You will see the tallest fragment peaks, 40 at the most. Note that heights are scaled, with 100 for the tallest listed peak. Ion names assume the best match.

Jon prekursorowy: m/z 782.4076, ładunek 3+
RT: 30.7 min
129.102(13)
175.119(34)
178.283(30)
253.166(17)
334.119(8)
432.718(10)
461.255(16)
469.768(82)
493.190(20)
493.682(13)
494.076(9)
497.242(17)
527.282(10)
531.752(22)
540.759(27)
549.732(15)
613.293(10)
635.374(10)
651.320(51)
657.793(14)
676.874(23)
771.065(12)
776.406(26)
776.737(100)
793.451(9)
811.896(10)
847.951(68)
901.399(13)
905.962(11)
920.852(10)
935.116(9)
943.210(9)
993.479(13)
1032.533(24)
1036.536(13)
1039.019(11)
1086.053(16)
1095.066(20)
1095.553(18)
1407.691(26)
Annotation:
ion	m/z
prec-NH3(3+)	776.74
y8(2+)	469.77
y16(2+)	847.95
b5	651.32
y1	175.12
b10(2+)	540.76
prec-H2O(3+)	776.41
b13	1407.69
y12(2+)	676.87
b10-H2O(2+)	531.75
b9(2+)	497.24
b2-NH3	253.17
b20(2+)	1086.05
y8-NH3(2+)	461.26
b9	993.48
y9-NH3	1036.54
b15(2+)	811.90
b8(2+)	432.72
y9(2+)	527.28
y5-NH3	635.37
y7-NH3	793.45
Candidate: LREHDAAAESLVDQSAALHRR
Assignment confidence: fairly confident
Elemental formula: C97H161N35O33
Calculated monoisotopic mass: 2344.1996 Da
Source protein: Suppressor of IKBKE 1 (SIKE1, Q9BRV8)
Location: 19-39
Precursor neutral mass: 2344.201 Da
Order not shown by the fragments: L1-D5, L11-V12, Q14-S15, A16-R20

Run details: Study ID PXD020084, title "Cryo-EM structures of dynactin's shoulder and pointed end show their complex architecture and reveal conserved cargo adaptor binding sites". organism=Homo sapiens. Structural study of the dynactin complex combining cryo-EM with crosslinking mass spectrometry to build models of the shoulder and pointed end. Purified dynactin was crosslinked with BS3, digested, and crosslinked peptides were enriched by strong cation exchange and size exclusion chromatography fractionation before LC-MS/MS; crosslinks support subunit assignment. Enzyme used for proteolysis: trypsin. Instrument used: Orbitrap Fusion Lumos.